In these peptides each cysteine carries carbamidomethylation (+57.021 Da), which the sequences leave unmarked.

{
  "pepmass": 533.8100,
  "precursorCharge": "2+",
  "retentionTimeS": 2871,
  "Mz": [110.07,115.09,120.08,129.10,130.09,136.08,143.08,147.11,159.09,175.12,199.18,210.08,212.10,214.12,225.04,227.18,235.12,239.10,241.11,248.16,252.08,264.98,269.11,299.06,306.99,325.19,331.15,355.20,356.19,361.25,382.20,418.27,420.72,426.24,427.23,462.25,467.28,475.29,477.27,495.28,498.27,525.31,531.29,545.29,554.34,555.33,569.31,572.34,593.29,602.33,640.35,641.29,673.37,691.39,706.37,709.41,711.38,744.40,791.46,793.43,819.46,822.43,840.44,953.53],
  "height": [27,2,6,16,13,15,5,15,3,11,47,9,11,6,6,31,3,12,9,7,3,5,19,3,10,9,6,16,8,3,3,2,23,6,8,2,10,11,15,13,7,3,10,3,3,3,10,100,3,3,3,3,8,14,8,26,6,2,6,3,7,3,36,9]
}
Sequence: LLMHPNLTK
Confidence: 0.99
PTMs: none; Formula: C48H83N13O12S; Precursor mass error: +4.6 ppm; Protein match: Transmembrane protein 214 (TMEM214, Q6NUQ4); Protein positions: 302-310; Observed mass: 1065.605 Da
Fragment matches: 110.07 -> immonium H; 129.10 -> y1-H2O; 130.09 -> y1-NH3; 147.11 -> y1; 199.18 -> a2; 212.10 -> int. PN; 227.18 -> b2; 235.12 -> int. HP; 241.11 -> int. MH-CO; 248.16 -> y2; 269.11 -> int. MH; 325.19 -> int. PNL; 355.20 -> y6^2; 361.25 -> y3; 420.72 -> y7^2; 426.24 -> int. PNLT; 467.28 -> a4; 475.29 -> y4; 477.27 -> y8^2; 495.28 -> b4; 554.34 -> y5-H2O; 572.34 -> y5; 691.39 -> y6-H2O; 706.37 -> b6; 709.41 -> y6; 791.46 -> a7; 819.46 -> b7; 822.43 -> y7-H2O; 840.44 -> y7; 953.53 -> y8

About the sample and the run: Biological source: Homo sapiens. Fragmented using HCD.